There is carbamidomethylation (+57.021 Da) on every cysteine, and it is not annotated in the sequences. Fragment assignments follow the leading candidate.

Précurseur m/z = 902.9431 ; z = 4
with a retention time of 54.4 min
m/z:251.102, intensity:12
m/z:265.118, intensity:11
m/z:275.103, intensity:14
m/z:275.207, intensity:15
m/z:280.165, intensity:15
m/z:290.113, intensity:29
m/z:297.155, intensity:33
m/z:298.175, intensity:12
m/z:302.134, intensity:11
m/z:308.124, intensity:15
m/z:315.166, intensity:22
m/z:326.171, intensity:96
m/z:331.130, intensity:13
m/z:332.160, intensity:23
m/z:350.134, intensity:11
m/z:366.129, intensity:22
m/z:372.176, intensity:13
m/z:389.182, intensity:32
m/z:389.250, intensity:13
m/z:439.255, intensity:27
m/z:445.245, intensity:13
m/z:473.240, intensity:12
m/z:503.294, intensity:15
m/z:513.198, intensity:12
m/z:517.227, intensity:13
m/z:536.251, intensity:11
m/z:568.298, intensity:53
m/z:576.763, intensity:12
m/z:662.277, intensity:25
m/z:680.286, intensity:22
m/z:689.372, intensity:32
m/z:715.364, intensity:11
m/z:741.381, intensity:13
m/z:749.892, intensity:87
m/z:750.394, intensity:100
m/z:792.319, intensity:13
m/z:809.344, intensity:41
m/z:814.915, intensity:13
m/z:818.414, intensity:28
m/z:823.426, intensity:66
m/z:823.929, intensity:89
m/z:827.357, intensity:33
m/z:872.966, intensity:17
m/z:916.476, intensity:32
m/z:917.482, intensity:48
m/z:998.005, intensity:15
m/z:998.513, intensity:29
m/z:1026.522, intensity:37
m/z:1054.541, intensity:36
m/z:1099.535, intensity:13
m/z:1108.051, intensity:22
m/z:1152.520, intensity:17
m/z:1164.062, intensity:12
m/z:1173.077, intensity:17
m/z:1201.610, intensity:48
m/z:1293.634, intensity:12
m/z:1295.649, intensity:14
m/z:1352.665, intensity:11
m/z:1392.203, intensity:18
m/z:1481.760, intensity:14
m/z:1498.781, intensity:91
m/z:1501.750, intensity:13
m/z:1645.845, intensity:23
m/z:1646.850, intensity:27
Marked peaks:
| m/z | ion |
|---|---|
| 275.207 | y2 |
| 389.250 | y3 |
| 503.294 | y4 |
| 689.372 | y5 |
| 818.414 | y6 |
| 917.482 | y7 |
| 1054.541 | y8 |
| 1201.610 | y9 |
| 1498.781 | y12 |
| 749.892 | y12++ |
| 1645.845 | y13 |
| 823.426 | y13++ |
| 872.966 | y14++ |
| 916.476 | y15++ |
| 998.005 | y16++ |
| 1026.522 | y17++ |
| 1108.051 | y18++ |
| 1293.634 | y21++ |
| 315.166 | b3 |
| 517.227 | b5 |
| 680.286 | b6 |
| 827.357 | b7 |
| 1152.520 | b10 |
| 1481.760 | y12-NH3 |
| 741.381 | y12-NH3++ |
| 814.915 | y13-NH3++ |
| 1099.535 | y18-NH3++ |
| 1164.062 | y19-NH3++ |
| 297.155 | b3-H2O |
| 662.277 | b6-H2O |
| 809.344 | b7-H2O |
| 251.102 | int. YS |
| 280.165 | int. PTV-H2O |
| 290.113 | int. GYS-H2O |
| 298.175 | int. PTV |
| 302.134 | int. VSD |
| 308.124 | int. GYS |
| 326.171 | int. PVE |
| 350.134 | int. EYG |
| 366.129 | int. SDY |
| 372.176 | int. ELE |
| 439.255 | int. PVEL |
| 445.245 | int. VFPT |
| 473.240 | int. FPVE |
| 513.198 | int. SDYF |
| 568.298 | int. PVELE |
| 750.394 | y12++ isotope |
| 823.929 | y13++ isotope |
| 998.513 | y16++ isotope |
| 1646.850 | y13 isotope |
Top candidate: NTVSDYFPVELEYGYSVFPTVFHVEWNNKK (confidence 0.99)
Formula: C171H238N38O49; Bond coverage: 21 of 29; Precursor neutral mass: 3607.743 Da; Order not fixed by the main ion series: N1-V3, S4-D5, P8-V9, L11-E12, P19-V21

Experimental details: The digestion used trypsin. Measured on Q Exactive (HCD).